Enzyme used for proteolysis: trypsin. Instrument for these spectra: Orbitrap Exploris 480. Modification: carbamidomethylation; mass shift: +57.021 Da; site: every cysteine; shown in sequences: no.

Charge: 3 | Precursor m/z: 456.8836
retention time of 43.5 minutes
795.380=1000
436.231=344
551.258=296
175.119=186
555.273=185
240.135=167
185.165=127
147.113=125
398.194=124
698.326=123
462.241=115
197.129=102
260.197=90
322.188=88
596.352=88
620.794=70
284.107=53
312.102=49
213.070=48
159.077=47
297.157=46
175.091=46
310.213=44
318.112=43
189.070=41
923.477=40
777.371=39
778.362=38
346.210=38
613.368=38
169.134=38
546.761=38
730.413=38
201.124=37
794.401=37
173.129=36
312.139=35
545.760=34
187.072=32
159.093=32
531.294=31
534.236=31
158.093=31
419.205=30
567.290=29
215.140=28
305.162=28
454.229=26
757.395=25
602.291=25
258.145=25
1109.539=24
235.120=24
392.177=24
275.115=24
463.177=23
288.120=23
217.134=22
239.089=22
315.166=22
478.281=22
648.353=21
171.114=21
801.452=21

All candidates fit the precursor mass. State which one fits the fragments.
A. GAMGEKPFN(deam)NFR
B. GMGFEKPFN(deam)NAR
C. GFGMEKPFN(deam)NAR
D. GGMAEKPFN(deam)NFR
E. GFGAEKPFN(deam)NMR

Which one? A, GAMGEKPFN(deam)NFR. In terms of matched b and y ions, the counts are 12 for A, 2 for B, 1 for C, 9 for D and 2 for E.

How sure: confident, 98%
Annotated peaks: y1 175.119, y2 322.188, y3 436.231, y4 551.258, y5 698.326, y6 795.380, y6++ 398.194, y7 923.477, y7++ 462.241, y9 1109.539, y9++ 555.273, y10++ 620.794, y1-NH3 158.093, y2-NH3 305.162, y3-NH3 419.205, y4-NH3 534.236, y9-NH3++ 546.761, internal-GE-CO 159.077, internal-GE 187.072, internal-MG 189.070, internal-EK-H2O 240.135, internal-EK 258.145, internal-GEK-H2O 297.157, internal-GEK 315.166, internal-MGE 318.112